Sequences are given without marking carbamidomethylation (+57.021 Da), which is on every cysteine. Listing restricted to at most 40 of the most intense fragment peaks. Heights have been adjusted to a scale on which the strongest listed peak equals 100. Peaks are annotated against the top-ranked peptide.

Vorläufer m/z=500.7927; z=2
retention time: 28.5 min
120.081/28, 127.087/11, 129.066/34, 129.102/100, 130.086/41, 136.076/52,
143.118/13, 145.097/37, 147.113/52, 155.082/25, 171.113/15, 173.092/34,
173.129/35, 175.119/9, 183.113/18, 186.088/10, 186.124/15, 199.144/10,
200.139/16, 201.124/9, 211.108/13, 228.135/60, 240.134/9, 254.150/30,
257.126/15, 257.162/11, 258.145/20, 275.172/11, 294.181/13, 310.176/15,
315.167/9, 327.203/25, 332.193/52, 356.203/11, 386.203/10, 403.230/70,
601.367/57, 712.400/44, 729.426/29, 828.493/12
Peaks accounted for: {"147.113": "y1+ +K", "275.172": "y2+ +Q", "332.193": "y3+ +G", "403.230": "y4+ +A", "601.367": "y6+ +VV", "729.426": "y7+ +Q", "828.493": "y8+ +V", "173.092": "b2+ +AT", "129.102": "y1-H2O+", "130.086": "y1-NH3+", "257.162": "y2-H2O+", "258.145": "y2-NH3+", "315.167": "y3-NH3+", "386.203": "y4-NH3+", "712.400": "y7-NH3+", "155.082": "b2-H2O+", "254.150": "b3-H2O+", "145.097": "a2+", "129.066": "AG internal", "143.118": "VA-CO internal", "171.113": "VA internal", "173.129": "TV-CO internal", "183.113": "TV-H2O internal", "186.088": "GQ internal", "199.144": "VV internal", "200.139": "VQ-CO internal", "201.124": "TV internal", "228.135": "VQ internal", "257.126": "AGQ internal", "327.203": "VQV internal"}
Top candidate: ATVQVVAGQK (secure, 99%)
PTMs: none | Calculated mass: 999.5713 Da | Error: -0.4 ppm | Intensity explained: 84% | Bond coverage: 7 of 9 | Stretches of unproven order: A1-T2

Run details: Digestion enzyme: trypsin. Spectra were recorded on Q Exactive using HCD fragmentation.